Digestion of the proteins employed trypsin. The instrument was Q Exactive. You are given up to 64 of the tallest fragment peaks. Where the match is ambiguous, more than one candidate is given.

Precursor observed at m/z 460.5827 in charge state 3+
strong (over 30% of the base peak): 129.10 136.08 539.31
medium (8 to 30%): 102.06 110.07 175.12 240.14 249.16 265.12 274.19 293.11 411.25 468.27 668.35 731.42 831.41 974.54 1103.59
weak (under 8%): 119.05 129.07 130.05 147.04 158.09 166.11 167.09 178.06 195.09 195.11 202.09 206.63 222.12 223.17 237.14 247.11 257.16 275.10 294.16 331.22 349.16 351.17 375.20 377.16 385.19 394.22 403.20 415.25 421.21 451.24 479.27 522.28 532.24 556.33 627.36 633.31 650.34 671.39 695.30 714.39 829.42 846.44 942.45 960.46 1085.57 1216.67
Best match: YIEKDSALERR (confidence 99%)
Precursor error: +4.2 ppm
Share of listed intensity explained: 42%
Bond coverage: 7 of 10
Measured neutral mass: 1378.726 Da
Peaks accounted for:
- 175.12: y1+
- 331.22: y2+
- 166.11: y2++
- 731.42: y6+
- 846.44: y7+
- 974.54: y8+
- 1103.59: y9+
- 1216.67: y10+
- 158.09: y1-NH3+
- 222.12: y3-NH3++
- 556.33: y4-NH3+
- 627.36: y5-NH3+
- 714.39: y6-NH3+
- 829.42: y7-NH3+
- 1085.57: y9-H2O+
- 249.16: a2+
- 102.06: imm. E
- 136.08: imm. Y
Another precursor seems to contribute: EKYEYEAGHVR, charge 3, m/z 460.89; its peaks: y2+ 274.19, y3+ 411.25, b3+ 421.21, y4+ 468.27, y5+ 539.31, y6+ 668.35, y7+ 831.41, y8+ 960.46